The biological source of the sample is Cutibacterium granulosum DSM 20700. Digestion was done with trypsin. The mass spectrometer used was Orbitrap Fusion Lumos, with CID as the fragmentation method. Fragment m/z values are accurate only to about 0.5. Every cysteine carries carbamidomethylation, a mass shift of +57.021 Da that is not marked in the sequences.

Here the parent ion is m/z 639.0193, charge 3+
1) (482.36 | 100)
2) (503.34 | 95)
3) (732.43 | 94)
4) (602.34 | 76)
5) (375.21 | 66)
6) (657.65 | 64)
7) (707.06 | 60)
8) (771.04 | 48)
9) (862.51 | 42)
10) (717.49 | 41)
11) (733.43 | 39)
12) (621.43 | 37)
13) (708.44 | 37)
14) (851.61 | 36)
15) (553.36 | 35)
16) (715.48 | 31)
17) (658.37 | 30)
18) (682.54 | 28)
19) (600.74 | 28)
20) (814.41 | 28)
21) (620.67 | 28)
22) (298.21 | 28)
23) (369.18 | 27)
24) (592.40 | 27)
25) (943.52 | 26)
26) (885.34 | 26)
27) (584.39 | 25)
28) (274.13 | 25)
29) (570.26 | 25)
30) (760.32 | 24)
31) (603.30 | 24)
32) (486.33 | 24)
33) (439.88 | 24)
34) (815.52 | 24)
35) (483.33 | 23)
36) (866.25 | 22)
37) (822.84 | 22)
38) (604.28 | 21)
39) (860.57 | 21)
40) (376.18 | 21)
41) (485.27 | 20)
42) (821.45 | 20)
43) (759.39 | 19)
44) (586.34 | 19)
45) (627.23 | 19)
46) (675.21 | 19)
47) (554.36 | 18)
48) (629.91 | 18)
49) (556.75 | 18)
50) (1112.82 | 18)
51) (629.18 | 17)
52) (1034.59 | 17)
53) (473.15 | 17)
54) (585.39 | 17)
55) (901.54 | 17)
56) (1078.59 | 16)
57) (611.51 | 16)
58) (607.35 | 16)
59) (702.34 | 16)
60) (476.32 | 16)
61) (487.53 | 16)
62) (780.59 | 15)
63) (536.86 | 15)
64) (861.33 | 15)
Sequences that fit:
#1 RLVIACTEEQLVQTVR - very high
Modified residues: only the fixed ones; Calculated mass: 1914.0357 Da; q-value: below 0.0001
Peak assignments:
1) (482.36 | 100) "b4"
2) (503.34 | 95) "y4"
3) (732.43 | 94) "?"
4) (602.34 | 76) "y5"
5) (375.21 | 66) "y3"
6) (657.65 | 64) "b11 2+"
7) (707.06 | 60) "b12 2+"
8) (771.04 | 48) "b13 2+"
9) (862.51 | 42) "?"
10) (717.49 | 41) "y12 2+"
11) (733.43 | 39) "?"
12) (621.43 | 37) "?"
13) (708.44 | 37) "?"
14) (851.61 | 36) "?"
15) (553.36 | 35) "b5"
16) (715.48 | 31) "y6"
17) (658.37 | 30) "?"
18) (682.54 | 28) "?"
19) (600.74 | 28) "b10 2+"
20) (814.41 | 28) "b7"
21) (620.67 | 28) "?"
22) (298.21 | 28) "?"
23) (369.18 | 27) "b3"
24) (592.40 | 27) "?"
25) (943.52 | 26) "b8"
26) (885.34 | 26) "?"
27) (584.39 | 25) "?"
28) (274.13 | 25) "y2"
29) (570.26 | 25) "?"
30) (760.32 | 24) "?"
31) (603.30 | 24) "y5 isotope"
32) (486.33 | 24) "?"
33) (439.88 | 24) "?"
34) (815.52 | 24) "?"
35) (483.33 | 23) "b4 isotope"
36) (866.25 | 22) "?"
37) (822.84 | 22) "?"
38) (604.28 | 21) "?"
39) (860.57 | 21) "?"
40) (376.18 | 21) "y3 isotope"
41) (485.27 | 20) "y4-H2O"
42) (821.45 | 20) "b14 2+"
43) (759.39 | 19) "?"
44) (586.34 | 19) "?"
45) (627.23 | 19) "?"
46) (675.21 | 19) "?"
47) (554.36 | 18) "?"
48) (629.91 | 18) "?"
49) (556.75 | 18) "?"
50) (1112.82 | 18) "?"
51) (629.18 | 17) "?"
52) (1034.59 | 17) "?"
53) (473.15 | 17) "?"
54) (585.39 | 17) "?"
55) (901.54 | 17) "?"
56) (1078.59 | 16) "?"
57) (611.51 | 16) "?"
58) (607.35 | 16) "?"
59) (702.34 | 16) "?"
60) (476.32 | 16) "?"
61) (487.53 | 16) "?"
62) (780.59 | 15) "?"
63) (536.86 | 15) "b9 2+"
64) (861.33 | 15) "?"